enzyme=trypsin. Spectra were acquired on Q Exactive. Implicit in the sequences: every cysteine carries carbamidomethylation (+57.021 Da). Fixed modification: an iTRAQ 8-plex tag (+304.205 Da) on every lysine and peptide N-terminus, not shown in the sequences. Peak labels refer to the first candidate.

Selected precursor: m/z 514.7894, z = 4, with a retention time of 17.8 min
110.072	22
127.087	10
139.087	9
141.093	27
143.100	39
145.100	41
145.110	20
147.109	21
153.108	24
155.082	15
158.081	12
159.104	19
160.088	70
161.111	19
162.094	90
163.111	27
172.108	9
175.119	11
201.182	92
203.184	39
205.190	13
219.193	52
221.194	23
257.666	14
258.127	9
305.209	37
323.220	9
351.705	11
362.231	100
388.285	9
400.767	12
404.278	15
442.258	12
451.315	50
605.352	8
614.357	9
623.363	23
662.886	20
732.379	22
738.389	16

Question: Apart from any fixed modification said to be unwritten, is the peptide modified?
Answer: Yes, modified as follows: deamidation on N9.

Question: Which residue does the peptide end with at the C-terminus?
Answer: K, lysine.

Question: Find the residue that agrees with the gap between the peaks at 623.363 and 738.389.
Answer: gap=115.026; residue=asparagine (N) with deamidation; residue mass=115.027

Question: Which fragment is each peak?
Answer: {"y1 +K": 451.315, "y3 +GD": 623.363, "y4 +N[Deamidated]": 738.389, "y6²⁺ +GK": 614.357, "y7²⁺ +P": 662.886, "y7³⁺": 442.258, "b1 +G": 362.231, "b5": 732.379, "y3-H2O": 605.352, "cleaved tag": 305.209}

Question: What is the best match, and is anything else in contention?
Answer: {"GPTGDPGKN[Deamidated]GDK": "confident"}